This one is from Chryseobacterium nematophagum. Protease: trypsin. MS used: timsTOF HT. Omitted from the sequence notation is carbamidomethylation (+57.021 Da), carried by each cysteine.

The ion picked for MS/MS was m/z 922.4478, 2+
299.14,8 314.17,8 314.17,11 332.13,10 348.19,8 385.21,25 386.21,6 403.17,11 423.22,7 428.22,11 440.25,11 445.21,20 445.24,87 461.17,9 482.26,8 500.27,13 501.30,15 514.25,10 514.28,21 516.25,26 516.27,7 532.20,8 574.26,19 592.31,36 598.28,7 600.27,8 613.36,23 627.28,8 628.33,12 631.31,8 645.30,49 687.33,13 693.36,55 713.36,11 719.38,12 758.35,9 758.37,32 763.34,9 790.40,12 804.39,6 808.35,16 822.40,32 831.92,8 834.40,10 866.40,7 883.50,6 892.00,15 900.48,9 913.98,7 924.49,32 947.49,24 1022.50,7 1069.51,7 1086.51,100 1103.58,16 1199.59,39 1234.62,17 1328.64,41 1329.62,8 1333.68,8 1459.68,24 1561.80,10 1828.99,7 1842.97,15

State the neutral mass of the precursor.
The value is 1842.881 Da, the product of (m/z − 1.00728) and 2.

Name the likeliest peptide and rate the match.
ALEAMELYTETFPNSK
Confidence in the match: confident, 99%

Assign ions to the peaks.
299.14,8[int. PNS] 314.17,8[b3] 314.17,11[int. LEA] 332.13,10[int. EAM] 348.19,8[y3] 385.21,25[b4] 386.21,6[none] 403.17,11[none] 423.22,7[none] 428.22,11[y4-NH3] 440.25,11[none] 445.21,20[int. LEAM] 445.24,87[y4] 461.17,9[int. EAME] 482.26,8[none] 500.27,13[none] 501.30,15[none] 514.25,10[none] 514.28,21[none] 516.25,26[b5] 516.27,7[none] 532.20,8[none] 574.26,19[none] 592.31,36[y5] 598.28,7[none] 600.27,8[none] 613.36,23[none] 627.28,8[b6-H2O] 628.33,12[none] 631.31,8[none] 645.30,49[b6] 687.33,13[none] 693.36,55[y6] 713.36,11[none] 719.38,12[none] 758.35,9[none] 758.37,32[b7] 763.34,9[none] 790.40,12[none] 804.39,6[y7-H2O] 808.35,16[none] 822.40,32[y7] 831.92,8[none] 834.40,10[none] 866.40,7[none] 883.50,6[none] 892.00,15[none] 900.48,9[none] 913.98,7[none] 924.49,32[none] 947.49,24[none] 1022.50,7[b9] 1069.51,7[none] 1086.51,100[y9] 1103.58,16[none] 1199.59,39[y10] 1234.62,17[none] 1328.64,41[y11] 1329.62,8[none] 1333.68,8[none] 1459.68,24[y12] 1561.80,10[none] 1828.99,7[none] 1842.97,15[none]